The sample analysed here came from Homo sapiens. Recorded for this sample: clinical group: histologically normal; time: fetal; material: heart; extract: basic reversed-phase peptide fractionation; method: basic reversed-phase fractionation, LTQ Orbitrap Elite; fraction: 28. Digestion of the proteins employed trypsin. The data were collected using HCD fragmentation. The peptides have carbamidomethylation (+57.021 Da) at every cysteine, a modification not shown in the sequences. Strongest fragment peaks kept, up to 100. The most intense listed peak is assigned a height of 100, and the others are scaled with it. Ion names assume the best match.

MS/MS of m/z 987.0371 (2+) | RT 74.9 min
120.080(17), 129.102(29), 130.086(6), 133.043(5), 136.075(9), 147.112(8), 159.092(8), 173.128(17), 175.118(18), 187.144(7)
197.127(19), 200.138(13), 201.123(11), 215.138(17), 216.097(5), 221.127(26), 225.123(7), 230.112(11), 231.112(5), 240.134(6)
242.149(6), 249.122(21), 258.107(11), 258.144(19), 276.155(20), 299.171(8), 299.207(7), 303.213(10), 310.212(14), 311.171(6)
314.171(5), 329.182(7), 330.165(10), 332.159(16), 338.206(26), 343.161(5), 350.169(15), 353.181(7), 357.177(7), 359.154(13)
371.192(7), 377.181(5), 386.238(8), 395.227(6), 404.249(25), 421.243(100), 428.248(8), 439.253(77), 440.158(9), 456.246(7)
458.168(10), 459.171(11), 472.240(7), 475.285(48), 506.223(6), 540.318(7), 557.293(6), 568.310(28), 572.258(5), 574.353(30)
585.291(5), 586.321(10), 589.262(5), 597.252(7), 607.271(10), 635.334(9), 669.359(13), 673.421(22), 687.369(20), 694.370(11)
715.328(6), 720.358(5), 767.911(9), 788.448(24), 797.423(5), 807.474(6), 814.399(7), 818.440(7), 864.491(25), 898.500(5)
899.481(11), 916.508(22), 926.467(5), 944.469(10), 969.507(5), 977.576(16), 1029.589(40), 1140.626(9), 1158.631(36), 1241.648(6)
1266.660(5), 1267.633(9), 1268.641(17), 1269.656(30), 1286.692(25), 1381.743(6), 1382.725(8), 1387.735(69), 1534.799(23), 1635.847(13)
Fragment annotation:
147.112: y1
276.155: y2
404.249: y3
475.285: y4
574.353: y5
673.421: y6
788.448: y7
916.508: y8
1029.589: y9
1158.631: y10
1286.692: y11
1387.735: y12
694.370: y12^2+
1534.799: y13
767.911: y13^2+
1635.847: y14
225.123: b2
338.206: b3
439.253: b4
586.321: b5
687.369: b6
944.469: b8
129.102: y1-H2O
130.086: y1-NH3
258.144: y2-H2O
386.238: y3-H2O
898.500: y8-H2O
899.481: y8-NH3
1140.626: y10-H2O
1269.656: y11-NH3
635.334: y11-NH3^2+
421.243: b4-H2O
568.310: b5-H2O
669.359: b6-H2O
797.423: b7-H2O
197.127: a2
310.212: a3
187.144: internal-IT-CO
200.138: internal-AK
215.138: internal-IT
221.127: internal-TF-CO
230.112: internal-TQ
231.112: internal-TF-H2O
242.149: internal-LQ
249.122: internal-TF
258.107: internal-QE
299.207: internal-VAK
311.171: internal-AKE-H2O
314.171: internal-DVV
329.182: internal-AKE
332.159: internal-TFT-H2O
343.161: internal-QDV
350.169: internal-TFT
353.181: internal-QEL-H2O
357.177: internal-LQD
359.154: internal-TQE
371.192: internal-QEL
377.181: internal-FTQ
428.248: internal-VAKE
456.246: internal-LQDV
472.240: internal-TQEL
506.223: internal-FTQE
120.080: imm F
Peptide: [Gln->pyro-Glu]-QLITFTQELQDVVAKEK
Confidence: 99%
PTMs: cyclisation to pyroglutamate on the N-terminus
Elemental formula: C89H145N21O29
Monoisotopic mass: 1972.0517 Da
Error: +4.0 ppm
Protein: Titin (TTN, Q8WZ42)
Protein positions: 2172-2188
Protein's organism: Homo sapiens
Observed mass: 1972.060 Da